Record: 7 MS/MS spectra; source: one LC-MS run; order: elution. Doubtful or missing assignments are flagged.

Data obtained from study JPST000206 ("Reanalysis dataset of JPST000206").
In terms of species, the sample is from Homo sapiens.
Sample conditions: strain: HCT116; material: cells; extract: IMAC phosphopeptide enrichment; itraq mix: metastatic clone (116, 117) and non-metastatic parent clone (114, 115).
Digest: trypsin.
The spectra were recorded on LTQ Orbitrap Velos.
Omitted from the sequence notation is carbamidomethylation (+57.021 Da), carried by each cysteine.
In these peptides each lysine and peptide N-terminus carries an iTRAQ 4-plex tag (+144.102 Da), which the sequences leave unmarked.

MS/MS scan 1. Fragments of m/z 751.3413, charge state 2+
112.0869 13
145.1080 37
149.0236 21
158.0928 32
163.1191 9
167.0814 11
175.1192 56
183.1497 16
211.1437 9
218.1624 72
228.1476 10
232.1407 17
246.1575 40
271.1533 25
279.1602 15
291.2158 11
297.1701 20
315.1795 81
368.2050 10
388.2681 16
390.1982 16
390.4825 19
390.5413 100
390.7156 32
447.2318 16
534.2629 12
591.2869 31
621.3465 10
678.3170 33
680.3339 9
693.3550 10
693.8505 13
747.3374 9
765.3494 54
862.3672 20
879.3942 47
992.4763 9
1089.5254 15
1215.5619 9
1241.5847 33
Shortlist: {"TS(+79.97)PLNSSGSSQGR": 0.98}
Cleavages seen: 11 of 12
Assigned peaks:
112.0869 13 immonium R-NH3
145.1080 37 whole tag
149.0236 21 unassigned
158.0928 32 y1-NH3
163.1191 9 unassigned
167.0814 11 unassigned
175.1192 56 y1
183.1497 16 int(PL-CO)
211.1437 9 int(PL)
218.1624 72 a1
228.1476 10 unassigned
232.1407 17 y2
246.1575 40 b1
271.1533 25 unassigned
279.1602 15 unassigned
291.2158 11 unassigned
297.1701 20 unassigned
315.1795 81 b2-H3PO4
368.2050 10 unassigned
388.2681 16 unassigned
390.1982 16 unassigned
390.4825 19 unassigned
390.5413 100 unassigned
390.7156 32 unassigned
447.2318 16 y4
534.2629 12 y5
591.2869 31 y6
621.3465 10 unassigned
678.3170 33 y7
680.3339 9 unassigned
693.3550 10 unassigned
693.8505 13 unassigned
747.3374 9 y8-H2O
765.3494 54 y8
862.3672 20 y9-NH3
879.3942 47 y9
992.4763 9 y10
1089.5254 15 y11
1215.5619 9 unassigned
1241.5847 33 unassigned

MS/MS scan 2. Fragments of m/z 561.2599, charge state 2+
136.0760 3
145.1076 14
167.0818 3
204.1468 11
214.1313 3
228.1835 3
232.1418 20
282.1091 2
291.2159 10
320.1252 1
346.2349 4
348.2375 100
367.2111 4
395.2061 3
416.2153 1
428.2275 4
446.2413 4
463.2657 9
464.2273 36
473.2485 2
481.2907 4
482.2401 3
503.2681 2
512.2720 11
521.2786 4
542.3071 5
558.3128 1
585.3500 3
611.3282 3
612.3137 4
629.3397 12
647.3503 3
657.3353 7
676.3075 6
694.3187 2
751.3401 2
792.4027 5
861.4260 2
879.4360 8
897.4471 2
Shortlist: {"SYS(+79.97)PDGK": 0.99}
Cleavages seen: 5 of 6
Assigned peaks:
136.0760 3 immonium Y
145.1076 14 unassigned
167.0818 3 unassigned
204.1468 11 a1
214.1313 3 unassigned
228.1835 3 unassigned
232.1418 20 b1
282.1091 2 unassigned
291.2159 10 y1
320.1252 1 unassigned
346.2349 4 unassigned
348.2375 100 y2
367.2111 4 a2
395.2061 3 b2
416.2153 1 unassigned
428.2275 4 unassigned
446.2413 4 y3-NH3
463.2657 9 y3
464.2273 36 b3-H3PO4
473.2485 2 unassigned
481.2907 4 unassigned
482.2401 3 unassigned
503.2681 2 unassigned
512.2720 11 prec-H3PO4²⁺
521.2786 4 unassigned
542.3071 5 y4-H2O
558.3128 1 unassigned
585.3500 3 unassigned
611.3282 3 unassigned
612.3137 4 unassigned
629.3397 12 y5-H3PO4
647.3503 3 unassigned
657.3353 7 unassigned
676.3075 6 b5-H3PO4
694.3187 2 unassigned
751.3401 2 unassigned
792.4027 5 y6-H3PO4
861.4260 2 unassigned
879.4360 8 unassigned
897.4471 2 unassigned

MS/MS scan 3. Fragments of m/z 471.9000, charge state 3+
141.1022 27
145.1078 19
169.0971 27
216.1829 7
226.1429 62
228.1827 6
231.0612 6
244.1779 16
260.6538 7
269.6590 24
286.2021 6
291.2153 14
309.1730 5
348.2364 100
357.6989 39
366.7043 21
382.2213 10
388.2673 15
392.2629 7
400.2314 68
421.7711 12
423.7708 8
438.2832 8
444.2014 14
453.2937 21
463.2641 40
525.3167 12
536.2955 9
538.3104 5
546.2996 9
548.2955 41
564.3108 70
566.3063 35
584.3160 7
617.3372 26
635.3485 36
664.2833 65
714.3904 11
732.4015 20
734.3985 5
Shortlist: {"VSS(+79.97)PSPATDGK": 0.75, "VS(+79.97)SPSPATDGK": 0.15}
Localization is not certain.
Assigned peaks for the leading candidate:
141.1022 27 int(PA-CO)
145.1078 19 whole tag
169.0971 27 int(PA)
216.1829 7 a1
226.1429 62 unassigned
228.1827 6 unassigned
231.0612 6 unassigned
244.1779 16 b1
260.6538 7 unassigned
269.6590 24 unassigned
286.2021 6 unassigned
291.2153 14 y1
309.1730 5 y5-H2O²⁺
348.2364 100 y2
357.6989 39 y6-H2O²⁺
366.7043 21 y6²⁺
382.2213 10 unassigned
388.2673 15 unassigned
392.2629 7 unassigned
400.2314 68 b3-H3PO4
421.7711 12 unassigned
423.7708 8 unassigned
438.2832 8 unassigned
444.2014 14 unassigned
453.2937 21 unassigned
463.2641 40 y3
525.3167 12 unassigned
536.2955 9 unassigned
538.3104 5 unassigned
546.2996 9 y4-H2O
548.2955 41 unassigned
564.3108 70 y4
566.3063 35 unassigned
584.3160 7 b5-H3PO4
617.3372 26 y5-H2O
635.3485 36 y5
664.2833 65 b5-H2O
714.3904 11 y6-H2O
732.4015 20 y6
734.3985 5 unassigned

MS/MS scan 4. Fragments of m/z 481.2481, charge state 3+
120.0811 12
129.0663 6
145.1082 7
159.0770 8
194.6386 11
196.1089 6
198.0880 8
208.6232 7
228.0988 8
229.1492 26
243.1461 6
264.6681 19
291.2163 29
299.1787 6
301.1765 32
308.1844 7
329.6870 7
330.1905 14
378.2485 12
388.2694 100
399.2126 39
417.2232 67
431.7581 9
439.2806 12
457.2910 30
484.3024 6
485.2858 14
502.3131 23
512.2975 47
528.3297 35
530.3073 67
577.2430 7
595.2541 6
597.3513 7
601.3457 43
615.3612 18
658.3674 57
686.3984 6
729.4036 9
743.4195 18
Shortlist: {"GAGSIAGASAS(+79.97)PK": 0.99}
Cleavages seen: 8 of 12
Assigned peaks:
120.0811 12 unassigned
129.0663 6 int(AG)
145.1082 7 whole tag
159.0770 8 int(AS)
194.6386 11 y2²⁺
196.1089 6 unassigned
198.0880 8 unassigned
208.6232 7 unassigned
228.0988 8 unassigned
229.1492 26 y3-H3PO4²⁺
243.1461 6 unassigned
264.6681 19 y4-H3PO4²⁺
291.2163 29 y1
299.1787 6 unassigned
301.1765 32 unassigned
308.1844 7 y5-H3PO4²⁺
329.6870 7 unassigned
330.1905 14 b3
378.2485 12 unassigned
388.2694 100 y2
399.2126 39 b4-H2O
417.2232 67 b4
431.7581 9 unassigned
439.2806 12 unassigned
457.2910 30 y3-H3PO4
484.3024 6 unassigned
485.2858 14 unassigned
502.3131 23 a5
512.2975 47 b5-H2O
528.3297 35 y4-H3PO4
530.3073 67 b5
577.2430 7 unassigned
595.2541 6 unassigned
597.3513 7 unassigned
601.3457 43 b6
615.3612 18 y5-H3PO4
658.3674 57 b7
686.3984 6 y6-H3PO4
729.4036 9 b8
743.4195 18 y7-H3PO4

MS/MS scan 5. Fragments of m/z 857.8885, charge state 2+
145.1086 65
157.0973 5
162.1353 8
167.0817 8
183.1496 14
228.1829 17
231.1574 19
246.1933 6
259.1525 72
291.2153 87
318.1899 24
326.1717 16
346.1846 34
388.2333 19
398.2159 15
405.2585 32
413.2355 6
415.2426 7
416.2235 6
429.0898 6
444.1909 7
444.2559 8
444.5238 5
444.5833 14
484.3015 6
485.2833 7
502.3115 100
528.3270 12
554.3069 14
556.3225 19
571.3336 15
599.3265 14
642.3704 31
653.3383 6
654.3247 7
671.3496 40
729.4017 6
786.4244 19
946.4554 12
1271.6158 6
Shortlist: {"NSPLDCGSAS(+79.97)PNK": 0.99}
Cleavages seen: 7 of 12
Assigned peaks:
145.1086 65 whole tag
157.0973 5 unassigned
162.1353 8 unassigned
167.0817 8 unassigned
183.1496 14 unassigned
228.1829 17 unassigned
231.1574 19 a1
246.1933 6 unassigned
259.1525 72 b1
291.2153 87 y1
318.1899 24 a2
326.1717 16 int(PLD)
346.1846 34 b2
388.2333 19 y2-NH3
398.2159 15 unassigned
405.2585 32 y2
413.2355 6 unassigned
415.2426 7 a3
416.2235 6 unassigned
429.0898 6 unassigned
444.1909 7 unassigned
444.2559 8 unassigned
444.5238 5 unassigned
444.5833 14 unassigned
484.3015 6 y3-H2O
485.2833 7 y3-NH3
502.3115 100 y3
528.3270 12 a4
554.3069 14 unassigned
556.3225 19 b4
571.3336 15 y4-H3PO4
599.3265 14 unassigned
642.3704 31 y5-H3PO4
653.3383 6 b5-H2O
654.3247 7 b5-NH3
671.3496 40 b5
729.4017 6 y6-H3PO4
786.4244 19 y7-H3PO4
946.4554 12 y8-H3PO4
1271.6158 6 y11-H3PO4

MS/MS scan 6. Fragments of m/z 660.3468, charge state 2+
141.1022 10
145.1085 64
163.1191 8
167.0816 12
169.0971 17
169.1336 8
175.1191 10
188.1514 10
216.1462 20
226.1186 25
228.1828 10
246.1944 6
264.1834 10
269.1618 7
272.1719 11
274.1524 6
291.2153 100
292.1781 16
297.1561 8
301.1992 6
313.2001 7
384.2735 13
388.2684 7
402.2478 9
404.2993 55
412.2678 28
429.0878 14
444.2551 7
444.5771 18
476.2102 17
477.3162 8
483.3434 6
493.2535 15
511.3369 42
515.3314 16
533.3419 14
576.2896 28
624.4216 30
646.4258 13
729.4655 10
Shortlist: {"FSNT(+79.97)LELK": 0.98}
Cleavages seen: 6 of 7
Assigned peaks:
141.1022 10 unassigned
145.1085 64 whole tag
163.1191 8 unassigned
167.0816 12 unassigned
169.0971 17 unassigned
169.1336 8 unassigned
175.1191 10 unassigned
188.1514 10 unassigned
216.1462 20 unassigned
226.1186 25 unassigned
228.1828 10 unassigned
246.1944 6 unassigned
264.1834 10 a1
269.1618 7 unassigned
272.1719 11 unassigned
274.1524 6 unassigned
291.2153 100 y1
292.1781 16 b1
297.1561 8 unassigned
301.1992 6 unassigned
313.2001 7 unassigned
384.2735 13 unassigned
388.2684 7 unassigned
402.2478 9 unassigned
404.2993 55 y2
412.2678 28 unassigned
429.0878 14 unassigned
444.2551 7 unassigned
444.5771 18 unassigned
476.2102 17 unassigned
477.3162 8 unassigned
483.3434 6 unassigned
493.2535 15 b3
511.3369 42 unassigned
515.3314 16 y3-H2O
533.3419 14 y3
576.2896 28 b4-H3PO4
624.4216 30 unassigned
646.4258 13 y4
729.4655 10 y5-H3PO4

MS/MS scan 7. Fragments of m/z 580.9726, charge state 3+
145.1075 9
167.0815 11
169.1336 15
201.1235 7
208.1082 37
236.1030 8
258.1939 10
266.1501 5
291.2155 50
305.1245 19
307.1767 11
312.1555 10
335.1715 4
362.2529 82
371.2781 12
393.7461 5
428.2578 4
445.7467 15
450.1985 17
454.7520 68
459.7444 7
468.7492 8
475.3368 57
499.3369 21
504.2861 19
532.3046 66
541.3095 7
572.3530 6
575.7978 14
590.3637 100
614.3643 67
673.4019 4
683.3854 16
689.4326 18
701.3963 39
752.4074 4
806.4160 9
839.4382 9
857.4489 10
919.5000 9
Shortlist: {"LLQDSSS(+79.97)PVDLAK": 0.95}
Cleavages seen: 11 of 12
Assigned peaks:
145.1075 9 unassigned
167.0815 11 unassigned
169.1336 15 unassigned
201.1235 7 unassigned
208.1082 37 unassigned
236.1030 8 unassigned
258.1939 10 b1
266.1501 5 unassigned
291.2155 50 y1
305.1245 19 unassigned
307.1767 11 unassigned
312.1555 10 int(PVD)
335.1715 4 unassigned
362.2529 82 y2
371.2781 12 b2
393.7461 5 y6²⁺
428.2578 4 y7-H3PO4²⁺
445.7467 15 unassigned
450.1985 17 unassigned
454.7520 68 unassigned
459.7444 7 unassigned
468.7492 8 unassigned
475.3368 57 y3
499.3369 21 b3
504.2861 19 unassigned
532.3046 66 unassigned
541.3095 7 unassigned
572.3530 6 y4-H2O
575.7978 14 unassigned
590.3637 100 y4
614.3643 67 b4
673.4019 4 a5
683.3854 16 b5-H2O
689.4326 18 y5
701.3963 39 b5
752.4074 4 unassigned
806.4160 9 unassigned
839.4382 9 unassigned
857.4489 10 b7-H3PO4
919.5000 9 unassigned